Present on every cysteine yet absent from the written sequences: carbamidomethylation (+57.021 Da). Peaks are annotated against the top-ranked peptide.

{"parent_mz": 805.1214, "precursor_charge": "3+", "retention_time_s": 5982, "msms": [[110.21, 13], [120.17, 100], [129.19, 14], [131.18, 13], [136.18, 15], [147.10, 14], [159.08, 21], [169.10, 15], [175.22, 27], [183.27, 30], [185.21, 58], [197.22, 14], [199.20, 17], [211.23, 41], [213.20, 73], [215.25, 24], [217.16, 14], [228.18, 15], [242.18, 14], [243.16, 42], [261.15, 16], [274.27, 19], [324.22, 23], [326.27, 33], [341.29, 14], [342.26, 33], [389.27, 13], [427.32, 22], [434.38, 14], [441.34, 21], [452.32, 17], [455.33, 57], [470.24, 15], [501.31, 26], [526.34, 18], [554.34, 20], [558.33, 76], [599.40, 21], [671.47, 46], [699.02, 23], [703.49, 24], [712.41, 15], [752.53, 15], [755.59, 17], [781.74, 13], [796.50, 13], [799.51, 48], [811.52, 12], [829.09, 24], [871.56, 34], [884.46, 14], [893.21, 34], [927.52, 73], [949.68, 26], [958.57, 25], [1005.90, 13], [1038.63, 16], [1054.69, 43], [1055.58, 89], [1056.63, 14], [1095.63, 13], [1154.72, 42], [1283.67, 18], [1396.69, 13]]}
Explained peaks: 147.10 y(1)+, 434.38 y(4)+, 274.27 y(5)++, 871.56 y(8)+, 958.57 y(9)+, 1095.63 y(10)+, 1396.69 y(13)+, 699.02 y(13)++, 755.59 y(14)++, 829.09 y(15)++, 893.21 y(16)++, 949.68 y(17)++, 1005.90 y(18)++, 671.47 y(18)+++, 1054.69 y(19)++, 703.49 y(19)+++, 752.53 y(20)+++, 159.08 b(2)+, 129.19 y(1)-H2O+, 228.18 y(2)-H2O+, 811.52 b(15)-H2O++, 131.18 a(2)+, 799.51 prec-H2O+++, 110.21 immonium H, 120.17 immonium F
Rank 1: SAFPLIQFIVTTHSPQVISTVK (confidence 99%)
Mods: none; Molecular formula: C113H181N27O31; Bonds covered: 14 of 21; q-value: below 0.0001

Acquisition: The sample originates from Salmonella phage SPN3US. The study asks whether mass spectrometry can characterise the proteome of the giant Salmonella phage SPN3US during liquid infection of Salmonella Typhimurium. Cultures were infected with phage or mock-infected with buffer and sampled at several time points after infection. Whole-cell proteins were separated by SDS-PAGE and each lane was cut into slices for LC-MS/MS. The sample: material: cells; medium: M9CA medium with glucose. Enzyme used for proteolysis: trypsin. MS/MS acquired on Orbitrap Fusion Lumos. Fragment tolerance: 0.5 m/z.